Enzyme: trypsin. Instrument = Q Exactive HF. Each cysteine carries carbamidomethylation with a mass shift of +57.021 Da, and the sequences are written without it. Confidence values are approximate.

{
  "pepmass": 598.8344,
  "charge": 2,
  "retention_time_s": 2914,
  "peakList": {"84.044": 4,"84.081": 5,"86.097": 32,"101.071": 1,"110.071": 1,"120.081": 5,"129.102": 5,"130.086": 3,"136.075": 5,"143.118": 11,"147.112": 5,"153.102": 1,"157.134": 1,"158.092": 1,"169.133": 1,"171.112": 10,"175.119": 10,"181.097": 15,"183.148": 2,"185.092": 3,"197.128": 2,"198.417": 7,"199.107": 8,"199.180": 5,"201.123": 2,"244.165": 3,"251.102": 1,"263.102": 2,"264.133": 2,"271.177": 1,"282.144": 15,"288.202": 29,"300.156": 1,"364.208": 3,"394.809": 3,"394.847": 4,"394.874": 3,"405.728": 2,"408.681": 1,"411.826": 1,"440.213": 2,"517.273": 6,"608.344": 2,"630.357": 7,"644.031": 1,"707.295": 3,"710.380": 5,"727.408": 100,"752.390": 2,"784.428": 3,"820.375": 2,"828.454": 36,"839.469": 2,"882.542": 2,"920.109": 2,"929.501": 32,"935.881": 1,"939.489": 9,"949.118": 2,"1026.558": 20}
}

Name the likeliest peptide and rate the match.
GLPTTPINDLR [99%]

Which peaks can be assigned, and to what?
* 727.408 = y6
* 828.454 = y7
* 929.501 = y8
* 86.097 = imm L/I
* 288.202 = y2
* 1026.558 = y9
* 181.097 = internal PT-H2O
* 282.144 = internal PTT-H2O
* 143.118 = a2
* 171.112 = b2
* 175.119 = y1
* 199.107 = internal PT
* 630.357 = y5
* 517.273 = y4
* 710.380 = y6-NH3
* 364.208 = y6++
* 440.213 = internal PIND
* 405.728 = y7-H2O++
* 158.092 = y1-NH3
* 153.102 = b2-H2O
* 300.156 = internal PTT
* 271.177 = y2-NH3

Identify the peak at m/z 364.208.
The signal at m/z 364.208 corresponds to y6++, namely the last 6 residues (PINDLR), charge 2+.

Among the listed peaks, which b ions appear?
b2.

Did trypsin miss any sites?
Zero missed sites.